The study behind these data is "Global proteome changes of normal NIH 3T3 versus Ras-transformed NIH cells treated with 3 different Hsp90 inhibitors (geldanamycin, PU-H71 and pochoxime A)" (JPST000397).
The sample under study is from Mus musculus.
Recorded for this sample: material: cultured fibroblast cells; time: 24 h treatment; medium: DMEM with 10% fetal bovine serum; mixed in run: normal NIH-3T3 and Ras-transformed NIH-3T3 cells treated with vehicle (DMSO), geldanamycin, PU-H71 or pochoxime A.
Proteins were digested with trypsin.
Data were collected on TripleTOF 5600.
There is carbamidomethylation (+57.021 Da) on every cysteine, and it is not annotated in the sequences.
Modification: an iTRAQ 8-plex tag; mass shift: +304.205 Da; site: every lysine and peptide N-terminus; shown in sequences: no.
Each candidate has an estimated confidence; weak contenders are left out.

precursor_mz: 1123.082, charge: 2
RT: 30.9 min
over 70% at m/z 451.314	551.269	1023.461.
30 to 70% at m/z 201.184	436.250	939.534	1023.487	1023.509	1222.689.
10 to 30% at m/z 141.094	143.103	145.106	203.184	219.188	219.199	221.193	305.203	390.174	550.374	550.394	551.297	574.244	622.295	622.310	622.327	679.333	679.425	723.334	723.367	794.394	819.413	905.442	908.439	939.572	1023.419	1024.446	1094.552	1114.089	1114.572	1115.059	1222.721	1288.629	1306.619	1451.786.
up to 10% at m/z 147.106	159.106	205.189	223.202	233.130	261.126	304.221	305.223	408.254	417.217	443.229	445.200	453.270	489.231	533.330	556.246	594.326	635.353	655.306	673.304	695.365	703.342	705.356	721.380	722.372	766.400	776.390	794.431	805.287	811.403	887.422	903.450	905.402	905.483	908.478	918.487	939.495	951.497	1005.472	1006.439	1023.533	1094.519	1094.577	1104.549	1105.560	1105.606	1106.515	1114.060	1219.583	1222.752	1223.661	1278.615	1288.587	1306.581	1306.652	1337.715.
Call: MDATANDVPSPYEVK (confident, 99%)
PTMs: only the fixed ones
Theoretical neutral mass: 2244.1558 Da
Explained intensity: 47%
Cleavages seen: 12 of 14
Taxon: Mus musculus
Observed mass: 2244.149 Da
Peak labels: 408.254 a1, 436.250 b1, 451.314 y1, 489.231 internal PYEV, 550.374 y2, 551.269 b2, 574.244 internal PSPYE, 594.326 a3, 622.310 b3, 679.425 y3, 695.365 a4, 705.356 b4-H2O, 723.367 b4, 766.400 a5, 776.390 b5-H2O, 794.394 b5, 905.442 y14²⁺, 908.439 b6, 939.534 y5, 1006.439 b7-NH3, 1023.461 b7, 1105.606 y7-H2O, 1114.089 precursor-H2O²⁺, 1114.572 precursor-NH3²⁺, 1219.583 b9, 1222.689 y8, 1278.615 a10, 1288.587 b10-H2O, 1306.619 b10, 1337.715 y9